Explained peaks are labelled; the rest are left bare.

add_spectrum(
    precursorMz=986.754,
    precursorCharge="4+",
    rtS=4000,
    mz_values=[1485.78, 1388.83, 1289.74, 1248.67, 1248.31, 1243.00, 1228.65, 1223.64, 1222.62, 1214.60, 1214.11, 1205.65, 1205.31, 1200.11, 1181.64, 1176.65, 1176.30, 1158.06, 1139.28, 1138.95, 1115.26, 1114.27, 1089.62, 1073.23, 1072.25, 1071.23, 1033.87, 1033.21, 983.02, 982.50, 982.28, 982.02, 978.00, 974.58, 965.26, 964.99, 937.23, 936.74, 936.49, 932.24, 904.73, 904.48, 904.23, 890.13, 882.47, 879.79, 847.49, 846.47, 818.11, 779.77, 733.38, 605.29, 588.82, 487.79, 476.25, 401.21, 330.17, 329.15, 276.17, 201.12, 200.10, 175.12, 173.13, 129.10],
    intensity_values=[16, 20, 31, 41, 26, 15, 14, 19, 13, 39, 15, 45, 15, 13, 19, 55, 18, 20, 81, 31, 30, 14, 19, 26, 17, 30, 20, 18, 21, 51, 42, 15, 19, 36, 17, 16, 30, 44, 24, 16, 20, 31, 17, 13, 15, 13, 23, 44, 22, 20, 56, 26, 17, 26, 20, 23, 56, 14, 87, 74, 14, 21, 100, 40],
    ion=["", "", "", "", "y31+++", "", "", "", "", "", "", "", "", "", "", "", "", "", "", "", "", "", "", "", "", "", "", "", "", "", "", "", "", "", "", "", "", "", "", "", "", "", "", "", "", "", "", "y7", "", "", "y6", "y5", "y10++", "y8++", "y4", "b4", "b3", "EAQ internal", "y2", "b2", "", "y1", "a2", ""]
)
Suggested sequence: SLEAQAEKYSQKEDRYEEEIKVLSDKLKEAETR isolated at M+1 - fairly high
Mods: none
Calculated monoisotopic mass: 3941.9858 Da
Source protein: Tropomyosin alpha-1 chain (TPM1, P09493)
Residues: 206-238
Taxon: Homo sapiens
Precursor neutral mass: 3942.987 Da (M+1 peak)

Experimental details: In terms of species, the sample is from Homo sapiens. Experimental condition: clinical group: histologically normal; time: fetal; material: gut; extract: basic reversed-phase peptide fractionation; method: basic reversed-phase fractionation, LTQ Orbitrap Elite; fraction: 05. Cleaved with trypsin. Peptide fragmentation: HCD.